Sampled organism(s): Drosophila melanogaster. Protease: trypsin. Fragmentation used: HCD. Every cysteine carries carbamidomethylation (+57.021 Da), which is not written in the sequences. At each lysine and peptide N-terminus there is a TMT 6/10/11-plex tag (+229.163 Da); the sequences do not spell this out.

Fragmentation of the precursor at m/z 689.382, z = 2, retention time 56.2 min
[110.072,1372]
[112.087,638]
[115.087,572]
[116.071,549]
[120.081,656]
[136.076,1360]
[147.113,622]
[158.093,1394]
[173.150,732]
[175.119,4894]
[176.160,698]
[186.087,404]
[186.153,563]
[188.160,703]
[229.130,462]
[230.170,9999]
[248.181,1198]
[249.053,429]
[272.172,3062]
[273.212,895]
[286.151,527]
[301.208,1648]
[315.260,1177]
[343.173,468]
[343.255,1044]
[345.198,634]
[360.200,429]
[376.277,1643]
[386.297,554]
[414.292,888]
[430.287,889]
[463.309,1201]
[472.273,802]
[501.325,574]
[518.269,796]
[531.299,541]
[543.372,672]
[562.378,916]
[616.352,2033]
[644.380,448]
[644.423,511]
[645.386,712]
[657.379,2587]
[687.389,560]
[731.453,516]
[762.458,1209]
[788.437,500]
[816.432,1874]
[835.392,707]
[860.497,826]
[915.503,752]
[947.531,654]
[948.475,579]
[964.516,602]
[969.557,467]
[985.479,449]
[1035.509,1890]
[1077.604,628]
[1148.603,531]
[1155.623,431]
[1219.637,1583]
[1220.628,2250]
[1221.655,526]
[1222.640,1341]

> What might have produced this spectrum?
#1 LSLTSESAGGAR | secure

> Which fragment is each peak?
immonium R-NH3 112.087, y1-NH3+ 158.093, y1+ 175.119, AGG internal 186.087, y2-NH3+ 229.130, cleaved tag 230.170, y3-NH3+ 286.151, a1+ 315.260, y4-NH3+ 343.173, b1+ 343.255, y4+ 360.200, b2+ 430.287, y6+ 518.269, b3+ 543.372, b4+ 644.423, b5+ 731.453, y9+ 835.392, b6+ 860.497, b7+ 947.531, y10+ 948.475, y11+ 1035.509

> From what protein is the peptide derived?
BcDNA.LD28120 (out, Q9V3F9), residues 323 to 334.

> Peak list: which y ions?
y1, y4, y6, y9, y10 and y11.

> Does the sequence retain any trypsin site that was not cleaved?
No missed sites.

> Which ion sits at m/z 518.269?
The signal at m/z 518.269 corresponds to y6+, namely the last 6 residues (SAGGAR), charge 1+.